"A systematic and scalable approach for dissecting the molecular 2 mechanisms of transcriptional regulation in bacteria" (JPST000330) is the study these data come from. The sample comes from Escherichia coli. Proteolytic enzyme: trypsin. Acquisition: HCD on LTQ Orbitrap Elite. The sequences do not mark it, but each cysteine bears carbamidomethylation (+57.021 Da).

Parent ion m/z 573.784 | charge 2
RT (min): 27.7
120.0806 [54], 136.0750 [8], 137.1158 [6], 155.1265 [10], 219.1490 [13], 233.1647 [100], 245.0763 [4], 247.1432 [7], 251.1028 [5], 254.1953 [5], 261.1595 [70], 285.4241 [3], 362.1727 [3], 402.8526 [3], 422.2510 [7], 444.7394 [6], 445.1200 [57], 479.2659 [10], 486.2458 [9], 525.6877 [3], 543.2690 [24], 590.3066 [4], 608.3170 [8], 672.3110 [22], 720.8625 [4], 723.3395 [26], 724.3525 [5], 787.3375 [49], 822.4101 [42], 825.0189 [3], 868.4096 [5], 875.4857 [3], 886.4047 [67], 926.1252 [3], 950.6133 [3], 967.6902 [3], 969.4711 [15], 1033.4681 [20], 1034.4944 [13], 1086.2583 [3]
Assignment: IFVDEGPSM[Oxidation]K[Label:13C(6)15N(2)]
Est. probability: 99%
Mods: oxidation on M9 and a heavy SILAC label on K10
Elemental formula: C44[13C]6H79N9[15N]2O17S
Monoisotopic mass: 1145.5518 Da
Matched intensity: 79%
Bonds covered: 7 of 9
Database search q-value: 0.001
Protein match: Large ribosomal subunit protein uL22 (rplV, P61177)
Organism: Escherichia coli
Neutral mass: 1145.553 Da
Order not shown by the fragments: P7-M9
Fragment matches:
- 155.13: y_1 +K[Label:13C(6)15N(2)]
- 486.25: y_4 +PSM[Oxidation]
- 543.27: y_5 +G
- 672.31: y_6 +E
- 787.34: y_7 +D
- 886.40: y_8 +V
- 1033.47: y_9 +F
- 261.16: b_2 +IF
- 137.12: y_1-H2O
- 422.25: y_4-CH4SO
- 479.27: y_5-CH4SO
- 723.34: y_7-CH4SO
- 822.41: y_8-CH4SO
- 969.47: y_9-CH4SO
- 233.16: a_2
- 219.15: int(FV-CO)
- 245.08: int(DE)
- 247.14: int(FV)
- 362.17: int(FVD)
- 120.08: imm F